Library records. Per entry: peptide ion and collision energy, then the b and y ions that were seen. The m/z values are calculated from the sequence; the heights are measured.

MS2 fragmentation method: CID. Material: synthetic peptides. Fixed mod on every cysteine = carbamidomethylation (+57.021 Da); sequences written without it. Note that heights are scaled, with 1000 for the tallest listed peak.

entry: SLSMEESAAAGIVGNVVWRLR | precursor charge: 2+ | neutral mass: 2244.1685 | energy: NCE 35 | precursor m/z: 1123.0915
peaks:
[444.304,25] [y3]
[548.238,37] [b5]
[606.372,12] [y10++]
[630.383,74] [y4]
[634.883,99] [y11++]
[670.401,136] [y12++]
[677.281,37] [b6]
[705.920,123] [y13++]
[729.452,74] [y5]
[741.439,136] [y14++]
[764.313,49] [b7]
[784.955,1000] [y15++]
[828.520,148] [y6]
[835.350,49] [b8]
[849.476,741] [y16++]
[906.387,111] [b9]
[913.997,74] [y17++]
[942.563,173] [y7]
[977.424,74] [b10]
[979.517,259] [y18++]
[999.585,161] [y8]
[1023.033,358] [y19++]
[1034.446,62] [b11]
[1036.036,74] [b20++]
[1079.576,198] [y20++]
[1098.653,235] [y9]
[1147.530,49] [b12]
[1211.737,62] [y10]
[1246.598,49] [b13]
[1268.759,173] [y11]
[1303.620,25] [b14]
[1339.796,161] [y12]
[1410.833,86] [y13]
[1417.663,37] [b15]
[1481.870,49] [y14]
[1516.731,37] [b16]
[1568.902,37] [y15]
[1615.800,12] [b17]
[1697.945,37] [y16]
[1801.879,25] [b18]
[1958.028,136] [y18]

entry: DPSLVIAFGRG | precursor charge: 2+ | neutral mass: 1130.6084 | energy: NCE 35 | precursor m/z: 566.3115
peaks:
[213.087,20] [b2]
[232.140,50] [y2]
[289.162,180] [y3]
[300.119,60] [b3]
[413.203,140] [b4]
[436.230,380] [y4]
[460.272,10] [y9++]
[507.267,390] [y5]
[508.798,70] [y10++]
[512.271,530] [b5]
[528.795,1000] [b10++]
[620.352,650] [y6]
[625.356,250] [b6]
[696.393,300] [b7]
[719.420,530] [y7]
[832.504,40] [y8]
[843.461,160] [b8]
[900.483,40] [b9]
[919.536,20] [y9]

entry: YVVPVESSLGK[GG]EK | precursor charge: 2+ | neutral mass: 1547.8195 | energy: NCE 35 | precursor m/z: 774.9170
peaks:
[263.139,130] [b2]
[362.207,90] [b3]
[459.260,20] [b4]
[518.293,30] [y3]
[545.791,10] [y9++]
[558.329,20] [b5]
[575.315,80] [y4]
[594.317,1000] [y10++]
[637.343,20] [b11++]
[643.851,490] [y11++]
[687.371,40] [b6]
[688.399,50] [y5]
[693.385,20] [y12++]
[862.463,80] [y7]
[974.519,20] [b9]
[991.505,80] [y8]
[1031.541,20] [b10]
[1090.574,20] [y9]
[1187.627,680] [y10]
[1273.679,20] [b11]
[1286.695,30] [y11]
[1402.721,10] [b12]

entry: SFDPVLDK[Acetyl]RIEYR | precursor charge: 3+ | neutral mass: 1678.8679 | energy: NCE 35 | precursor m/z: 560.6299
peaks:
[235.108,80] [b2]
[338.182,10] [y2]
[350.135,120] [b3]
[453.761,50] [y6++]
[511.275,20] [y7++]
[546.256,10] [b5]
[550.790,20] [b9++]
[567.817,10] [y8++]
[617.351,10] [y9++]
[665.878,630] [y10++]
[723.391,1000] [y11++]

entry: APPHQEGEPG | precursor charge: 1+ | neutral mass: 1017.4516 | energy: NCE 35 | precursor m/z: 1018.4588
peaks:
[531.267,40] [b5]
[660.310,70] [b6]
[717.331,30] [b7]
[753.316,70] [y7]
[846.374,1000] [b8]
[850.369,140] [y8]
[943.427,20] [b9]
[947.422,70] [y9]

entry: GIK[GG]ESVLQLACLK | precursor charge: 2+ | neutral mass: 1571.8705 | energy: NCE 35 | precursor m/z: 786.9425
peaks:
[260.197,20] [y2]
[366.707,20] [y6++]
[413.251,240] [b3]
[420.228,280] [y3]
[421.243,40] [b7++]
[472.784,10] [y8++]
[485.272,120] [b8++]
[491.265,250] [y4]
[516.299,20] [y9++]
[541.814,10] [b9++]
[542.293,110] [b4]
[577.332,30] [b10++]
[604.349,260] [y5]
[629.325,70] [b5]
[657.348,40] [b11++]
[701.890,1000] [y11++]
[713.890,90] [b12++]
[728.394,220] [b6]
[732.407,280] [y6]
[758.432,190] [y12++]
[841.478,180] [b7]
[845.491,410] [y7]
[944.560,150] [y8]
[969.536,120] [b8]
[1031.592,410] [y9]
[1082.620,150] [b9]
[1153.658,230] [b10]
[1160.634,450] [y10]
[1313.688,50] [b11]
[1402.772,20] [y11]
[1426.772,70] [b12]

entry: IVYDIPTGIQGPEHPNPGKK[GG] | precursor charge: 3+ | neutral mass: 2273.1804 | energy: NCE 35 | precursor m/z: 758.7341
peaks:
[377.714,10] [y6++]
[491.250,70] [b4]
[559.291,20] [y9++]
[587.802,30] [y10++]
[604.334,100] [b5]
[651.831,10] [y11++]
[736.884,10] [y13++]
[787.408,10] [y14++]
[835.934,1000] [y15++]
[892.476,20] [y16++]
[949.990,30] [y17++]
[1031.521,120] [y18++]

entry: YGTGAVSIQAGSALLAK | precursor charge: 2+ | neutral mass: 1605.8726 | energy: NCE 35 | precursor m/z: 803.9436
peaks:
[322.140,10] [b3]
[331.234,50] [y3]
[444.318,50] [y4]
[450.198,50] [b5]
[486.298,20] [y10++]
[515.355,40] [y5]
[549.267,100] [b6]
[602.387,80] [y6]
[614.867,30] [y13++]
[636.299,40] [b7]
[643.377,20] [y14++]
[659.409,320] [y7]
[693.901,60] [y15++]
[722.412,30] [y16++]
[730.446,320] [y8]
[749.383,60] [b8]
[858.504,520] [y9]
[877.441,70] [b9]
[948.479,80] [b10]
[971.588,270] [y10]
[1005.500,20] [b11]
[1058.620,1000] [y11]
[1092.532,20] [b12]
[1157.689,360] [y12]
[1163.569,30] [b13]
[1228.726,50] [y13]
[1276.653,50] [b14]
[1285.747,60] [y14]
[1389.737,50] [b15]
[1443.817,20] [y16]
[1460.774,30] [b16]

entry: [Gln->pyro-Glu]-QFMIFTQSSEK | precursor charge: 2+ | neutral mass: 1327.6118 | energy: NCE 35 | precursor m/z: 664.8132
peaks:
[259.108,10] [b2]
[276.155,100] [y2]
[363.187,30] [y3]
[390.148,310] [b3]
[450.219,110] [y4]
[470.243,20] [y8++]
[503.232,430] [b4]
[535.763,80] [y9++]
[578.278,100] [y5]
[650.301,210] [b5]
[679.326,320] [y6]
[751.348,70] [b6]
[826.394,1000] [y7]
[879.407,20] [b7]
[939.478,70] [y8]
[966.439,40] [b8]

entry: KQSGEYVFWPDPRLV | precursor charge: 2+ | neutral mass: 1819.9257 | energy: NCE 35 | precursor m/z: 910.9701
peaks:
[484.324,1000] [y4]
[530.257,10] [b5]
[563.272,20] [b9++]
[564.814,20] [y9++]
[611.798,20] [b10++]
[669.312,10] [b11++]
[693.320,30] [b6]
[696.404,90] [y6]
[739.377,10] [y12++]
[792.389,80] [b7]
[795.889,50] [b13++]
[846.923,40] [y14++]
[852.431,60] [b14++]
[882.483,100] [y7]
[939.457,50] [b8]
[1029.552,80] [y8]
[1125.536,130] [b9]
[1128.620,20] [y9]
[1291.683,20] [y10]
[1337.616,980] [b11]
[1477.747,10] [y12]
[1564.779,30] [y13]

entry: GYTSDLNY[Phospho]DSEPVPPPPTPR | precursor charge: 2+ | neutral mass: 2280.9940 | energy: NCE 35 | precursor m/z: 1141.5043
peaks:
[470.272,10] [y4]
[567.325,50] [y5]
[664.378,60] [y6]
[761.430,1000] [y7]
[957.552,220] [y9]
[980.938,20] [y17++]
[994.355,20] [b8]
[1031.462,20] [y18++]
[1086.594,30] [y10]
[1109.382,60] [b9]
[1173.626,50] [y11]
[1196.414,10] [b10]
[1288.653,70] [y12]
[1325.457,110] [b11]
[1521.578,460] [b13]
[1531.683,30] [y13]
[1618.631,20] [b14]
[1645.726,40] [y14]
[1715.684,20] [b15]
[1758.810,10] [y15]

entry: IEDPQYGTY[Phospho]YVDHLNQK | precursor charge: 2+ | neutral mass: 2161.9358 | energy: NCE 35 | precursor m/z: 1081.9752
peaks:
[389.214,30] [y3]
[502.298,20] [y4]
[583.272,10] [b5]
[639.357,70] [y5]
[746.336,60] [b6]
[754.384,60] [y6]
[790.843,40] [y12++]
[803.357,10] [b7]
[831.330,20] [b13++]
[853.453,30] [y7]
[854.872,140] [y13++]
[887.872,20] [b14++]
[903.398,1000] [y14++]
[904.405,20] [b8]
[960.912,140] [y15++]
[1008.922,70] [b16++]
[1016.516,70] [y8]
[1025.433,20] [y16++]
[1147.434,20] [b9]
[1259.546,40] [y9]
[1310.498,10] [b10]
[1360.593,30] [y10]
[1409.566,20] [b11]
[1417.615,150] [y11]
[1524.593,30] [b12]
[1580.678,50] [y12]
[1661.652,20] [b13]
[1774.736,20] [b14]
[1805.789,10] [y14]
[1888.779,10] [b15]